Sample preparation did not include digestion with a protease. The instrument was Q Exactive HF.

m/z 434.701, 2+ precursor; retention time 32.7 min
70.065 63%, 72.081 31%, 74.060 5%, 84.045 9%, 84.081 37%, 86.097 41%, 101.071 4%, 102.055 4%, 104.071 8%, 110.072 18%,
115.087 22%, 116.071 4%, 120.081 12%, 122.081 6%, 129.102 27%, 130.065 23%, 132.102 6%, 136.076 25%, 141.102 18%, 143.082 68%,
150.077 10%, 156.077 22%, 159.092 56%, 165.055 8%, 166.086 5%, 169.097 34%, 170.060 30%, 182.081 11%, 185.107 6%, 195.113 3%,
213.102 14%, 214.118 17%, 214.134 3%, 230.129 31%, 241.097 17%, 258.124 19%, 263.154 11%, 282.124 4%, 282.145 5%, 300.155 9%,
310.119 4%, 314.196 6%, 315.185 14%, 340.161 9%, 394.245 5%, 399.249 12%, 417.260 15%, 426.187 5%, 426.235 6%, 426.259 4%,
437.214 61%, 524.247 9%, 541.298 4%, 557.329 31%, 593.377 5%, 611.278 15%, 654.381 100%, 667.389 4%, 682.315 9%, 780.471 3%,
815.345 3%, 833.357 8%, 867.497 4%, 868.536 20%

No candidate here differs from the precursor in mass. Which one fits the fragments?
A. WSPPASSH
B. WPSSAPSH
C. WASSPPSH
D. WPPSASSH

Choose C, WASSPPSH.

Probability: 99%
Ions assigned: 70.065 imm(P) | 437.214 y4 | 159.092 imm(W) | 230.129 a2 | 156.077 y1 | 258.124 b2 | 110.072 imm(H) | 611.278 y6 | 340.161 y3 | 524.247 y5 | 682.315 y7 | 282.145 SPP internal | 426.187 prec-NH3++